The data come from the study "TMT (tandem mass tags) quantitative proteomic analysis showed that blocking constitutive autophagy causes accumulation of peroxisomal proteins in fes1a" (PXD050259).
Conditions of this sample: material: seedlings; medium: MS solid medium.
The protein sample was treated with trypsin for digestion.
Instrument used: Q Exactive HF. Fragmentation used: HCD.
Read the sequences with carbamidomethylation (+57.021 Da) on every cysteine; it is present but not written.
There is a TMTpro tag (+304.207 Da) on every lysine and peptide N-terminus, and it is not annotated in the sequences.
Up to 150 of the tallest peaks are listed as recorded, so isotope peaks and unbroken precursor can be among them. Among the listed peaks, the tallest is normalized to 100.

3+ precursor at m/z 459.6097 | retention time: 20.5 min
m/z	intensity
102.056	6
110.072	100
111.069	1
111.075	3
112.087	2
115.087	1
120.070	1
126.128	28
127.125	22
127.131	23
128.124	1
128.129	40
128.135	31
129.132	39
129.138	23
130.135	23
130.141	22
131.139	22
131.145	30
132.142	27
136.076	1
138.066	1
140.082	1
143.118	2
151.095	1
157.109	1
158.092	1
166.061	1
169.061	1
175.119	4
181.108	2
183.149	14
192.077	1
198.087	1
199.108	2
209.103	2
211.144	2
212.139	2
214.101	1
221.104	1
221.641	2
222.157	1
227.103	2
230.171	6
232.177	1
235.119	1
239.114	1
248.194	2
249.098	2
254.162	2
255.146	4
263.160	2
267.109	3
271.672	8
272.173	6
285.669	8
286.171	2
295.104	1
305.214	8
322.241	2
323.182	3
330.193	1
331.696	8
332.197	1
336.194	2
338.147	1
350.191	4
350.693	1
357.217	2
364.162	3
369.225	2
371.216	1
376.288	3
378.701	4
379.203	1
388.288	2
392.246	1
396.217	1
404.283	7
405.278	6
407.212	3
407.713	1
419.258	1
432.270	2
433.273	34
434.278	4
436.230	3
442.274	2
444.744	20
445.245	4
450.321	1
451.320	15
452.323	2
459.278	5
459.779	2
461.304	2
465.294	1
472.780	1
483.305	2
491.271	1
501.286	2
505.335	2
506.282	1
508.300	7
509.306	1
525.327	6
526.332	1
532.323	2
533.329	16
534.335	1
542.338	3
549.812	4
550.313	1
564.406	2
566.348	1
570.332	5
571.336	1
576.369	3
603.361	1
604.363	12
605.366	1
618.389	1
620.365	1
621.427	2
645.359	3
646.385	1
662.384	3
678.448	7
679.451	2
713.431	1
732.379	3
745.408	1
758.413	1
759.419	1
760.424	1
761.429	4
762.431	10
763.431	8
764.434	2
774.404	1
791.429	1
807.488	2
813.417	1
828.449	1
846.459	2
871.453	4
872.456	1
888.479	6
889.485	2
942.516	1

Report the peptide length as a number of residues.
It has 7 residues.

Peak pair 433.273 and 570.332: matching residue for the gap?
The match is histidine (H): gap 137.059, residue mass 137.059.

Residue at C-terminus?
Residue: lysine (K).

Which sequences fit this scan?
QHEGGIK
Est. probability: 0.99

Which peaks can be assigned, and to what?
mz,ion
102.056,immonium E
110.072,immonium H
111.075,immonium H+i
126.128,reporter
127.125,reporter
127.131,reporter
128.124,reporter
128.129,reporter
128.135,reporter
129.132,reporter
129.138,reporter
130.135,reporter
130.141,reporter
131.139,reporter
131.145,reporter
132.142,reporter
239.114,internal HE-CO
249.098,internal HE-H2O
267.109,internal HE
285.669,b2(2+)
286.171,b2(2+)+i
305.214,intact tag
350.191,b3(2+)
350.693,b3(2+)+i
378.701,b4(2+)
379.203,b4(2+)+i
405.278,a1
407.212,b5(2+)
407.713,b5(2+)+i
433.273,b1
434.278,b1+i
451.320,y1
452.323,y1+i
472.780,y6(2+)
542.338,a2
564.406,y2
570.332,b2
571.336,b2+i
621.427,y3
678.448,y4
679.451,y4+i
807.488,y5
813.417,b5
Looks chimeric with: VEAHPIPEHPRPR [z=4] - y1 175.119, y2 272.173, y4 525.327, b2 533.329, b3 604.363, y5 662.384, y6 791.429, y7 888.479